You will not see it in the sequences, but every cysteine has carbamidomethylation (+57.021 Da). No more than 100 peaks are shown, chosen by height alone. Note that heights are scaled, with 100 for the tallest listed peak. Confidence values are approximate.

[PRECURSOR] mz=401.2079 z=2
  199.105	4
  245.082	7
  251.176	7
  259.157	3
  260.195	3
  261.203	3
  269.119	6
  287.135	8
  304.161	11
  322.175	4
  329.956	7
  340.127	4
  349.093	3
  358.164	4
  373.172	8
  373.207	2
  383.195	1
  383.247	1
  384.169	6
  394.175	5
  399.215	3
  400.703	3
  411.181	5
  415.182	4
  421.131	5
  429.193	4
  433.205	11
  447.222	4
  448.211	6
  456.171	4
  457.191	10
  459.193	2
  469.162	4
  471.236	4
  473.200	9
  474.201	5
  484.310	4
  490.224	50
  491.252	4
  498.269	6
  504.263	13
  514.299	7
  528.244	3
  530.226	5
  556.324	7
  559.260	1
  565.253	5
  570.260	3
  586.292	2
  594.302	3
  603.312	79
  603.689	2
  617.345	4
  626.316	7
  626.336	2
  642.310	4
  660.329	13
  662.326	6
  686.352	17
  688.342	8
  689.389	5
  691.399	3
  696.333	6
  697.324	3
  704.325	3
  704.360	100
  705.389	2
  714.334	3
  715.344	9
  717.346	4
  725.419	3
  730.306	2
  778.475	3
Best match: PTLGEER
Certainty: 99%
Modifications: none | Calculated mass: 800.4028 Da | Precursor mass error: -2.0 ppm | Intensity explained: 51% | Protein's organism: Caulobacter vibrioides | Peptide ends: one end was not made by the enzyme | Residues the ladder does not order: E6-R7
Marked peaks: 304.161 -> y2, 433.205 -> y3, 490.224 -> y4, 603.312 -> y5, 704.360 -> y6, 199.105 -> b2, 287.135 -> y2-NH3, 473.200 -> y4-NH3, 586.292 -> y5-NH3, 686.352 -> y6-H2O, 474.201 -> y4-NH3 isotope

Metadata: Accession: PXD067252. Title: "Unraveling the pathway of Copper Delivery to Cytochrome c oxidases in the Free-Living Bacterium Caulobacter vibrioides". Sample source (organism): Caulobacter vibrioides NA1000. Conditions of this sample: strain: NA1000; material: whole cells. Enzymatic digestion was performed using trypsin. MS used: timsTOF Pro.